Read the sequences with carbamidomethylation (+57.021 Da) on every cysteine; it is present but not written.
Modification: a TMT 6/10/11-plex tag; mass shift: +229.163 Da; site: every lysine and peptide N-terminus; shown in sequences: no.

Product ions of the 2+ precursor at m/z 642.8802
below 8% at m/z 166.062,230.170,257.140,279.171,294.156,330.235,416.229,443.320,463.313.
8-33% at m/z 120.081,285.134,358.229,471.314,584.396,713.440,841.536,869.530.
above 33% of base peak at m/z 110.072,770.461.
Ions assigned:
ion	m/z
Imm-H	110.072
Imm-F	120.081
whole tag	230.170
int. HF-28	257.140
y2	279.171
int. HF	285.134
int. GVH	294.156
a1	330.235
b1	358.229
y3	416.229
a2	443.320
b2	471.314
b3	584.396
b4	713.440
b5	770.461
a6	841.536
b6	869.530
Hits:
#1 QILEGVHFL: 0.99
PTMs: only the fixed ones | Elemental formula: C58[13C]4H98N13[15N]O15 | Precursor error: +1.4 ppm | Intensity explained: 99% | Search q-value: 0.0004 | Protein match: Serine/threonine-protein kinase 17A (STK17A, Q9UEE5) | Position in protein: 169-177 | Taxon: Homo sapiens | Observed mass: 1283.746 Da | Residues the ladder does not order: F8-L9

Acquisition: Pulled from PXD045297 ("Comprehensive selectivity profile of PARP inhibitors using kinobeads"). Organism(s): Homo sapiens. The peptides result from digestion with trypsin.